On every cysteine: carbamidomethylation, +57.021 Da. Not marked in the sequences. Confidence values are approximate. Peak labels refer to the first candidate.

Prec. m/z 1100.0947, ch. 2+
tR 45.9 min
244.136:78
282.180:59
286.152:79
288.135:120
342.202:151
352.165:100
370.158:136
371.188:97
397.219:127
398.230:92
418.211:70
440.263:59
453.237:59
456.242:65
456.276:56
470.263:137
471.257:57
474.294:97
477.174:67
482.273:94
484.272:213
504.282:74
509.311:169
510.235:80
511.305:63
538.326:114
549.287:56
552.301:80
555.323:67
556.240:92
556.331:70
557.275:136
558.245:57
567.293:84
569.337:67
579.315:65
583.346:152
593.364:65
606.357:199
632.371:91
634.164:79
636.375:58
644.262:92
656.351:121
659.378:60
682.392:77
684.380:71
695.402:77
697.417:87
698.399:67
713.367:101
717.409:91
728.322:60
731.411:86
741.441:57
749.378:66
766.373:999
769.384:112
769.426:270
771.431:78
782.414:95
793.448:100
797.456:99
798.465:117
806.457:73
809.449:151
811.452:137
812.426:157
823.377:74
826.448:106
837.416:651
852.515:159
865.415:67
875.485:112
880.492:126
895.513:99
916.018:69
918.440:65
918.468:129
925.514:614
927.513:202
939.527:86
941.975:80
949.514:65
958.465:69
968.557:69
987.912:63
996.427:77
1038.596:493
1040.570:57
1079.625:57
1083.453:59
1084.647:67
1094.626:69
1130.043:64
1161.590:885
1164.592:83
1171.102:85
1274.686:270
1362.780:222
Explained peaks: APL internal 282.180; WT internal 288.135; EIV internal 342.202; y3 370.158; b3 371.188; QEIV internal 470.263; b4 484.272; y4 556.240; b5 583.346; PQVAPL internal 606.357; y6 766.373; b6 769.426; b7 826.448; y7 837.416; y8-H2O 918.468; b8 925.514; b9 1038.596; y10 1161.590; y11 1274.686; b12 1362.780
Candidate: LQEIVWGVIPQVAPLWTSY (confidence 0.99)
Modifications: none
Formula: C107H159N23O27
Error: -1.2 ppm
Share of listed intensity explained: 47%
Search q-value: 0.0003
Protein's organism: Caulobacter vibrioides
Specificity: one end was not made by the enzyme
Residues whose order the peaks leave open: L1-E3, P10-V12, P14-L15, T17-Y19

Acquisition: Derived from Caulobacter vibrioides NA1000. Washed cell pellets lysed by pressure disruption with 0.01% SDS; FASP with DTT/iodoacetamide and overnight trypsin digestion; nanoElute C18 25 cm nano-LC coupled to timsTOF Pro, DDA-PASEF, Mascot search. Experimental condition: strain: NA1000; material: whole cells. Proteolysis: trypsin. Note that the instrument was timsTOF Pro.